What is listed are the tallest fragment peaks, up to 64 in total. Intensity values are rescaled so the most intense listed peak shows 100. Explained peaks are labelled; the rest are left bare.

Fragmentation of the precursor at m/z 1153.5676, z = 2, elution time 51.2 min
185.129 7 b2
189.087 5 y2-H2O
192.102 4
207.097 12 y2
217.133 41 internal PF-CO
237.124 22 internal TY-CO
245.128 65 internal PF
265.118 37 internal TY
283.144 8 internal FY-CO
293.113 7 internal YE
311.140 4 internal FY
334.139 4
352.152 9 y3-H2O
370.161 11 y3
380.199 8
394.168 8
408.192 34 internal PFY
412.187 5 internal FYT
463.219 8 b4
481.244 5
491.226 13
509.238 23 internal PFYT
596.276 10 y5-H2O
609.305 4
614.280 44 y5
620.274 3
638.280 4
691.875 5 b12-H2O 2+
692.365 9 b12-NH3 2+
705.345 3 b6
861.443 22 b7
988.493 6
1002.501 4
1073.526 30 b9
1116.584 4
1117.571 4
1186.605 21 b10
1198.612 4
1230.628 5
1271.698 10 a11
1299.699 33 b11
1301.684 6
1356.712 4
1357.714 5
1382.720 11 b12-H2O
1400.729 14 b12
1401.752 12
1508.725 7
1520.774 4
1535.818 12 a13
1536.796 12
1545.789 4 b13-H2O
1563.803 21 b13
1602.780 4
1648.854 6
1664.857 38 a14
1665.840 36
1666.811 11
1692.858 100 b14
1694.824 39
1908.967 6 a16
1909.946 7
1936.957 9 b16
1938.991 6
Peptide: AIYDIERPDLITYEPFYTS (0.99)
Modified residues: none
Mass error: +2.3 ppm
Cleavages seen: 12 of 18
Observed mass: 2305.121 Da
Termini: one end was not made by the enzyme

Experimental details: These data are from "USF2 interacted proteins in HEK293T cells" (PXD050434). Sample: Homo sapiens. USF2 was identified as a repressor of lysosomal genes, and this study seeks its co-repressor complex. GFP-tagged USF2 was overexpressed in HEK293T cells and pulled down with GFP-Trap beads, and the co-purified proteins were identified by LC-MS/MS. Experimental condition: strain: HEK293T; material: cells; genotype: overexpression of GFP-USF2; treatment: GFP-Trap pull-down (bait GFP-USF2); extract: GFP-Trap eluate. Enzyme: trypsin. Recorded with HCD fragmentation (instrument: Orbitrap Exploris 240).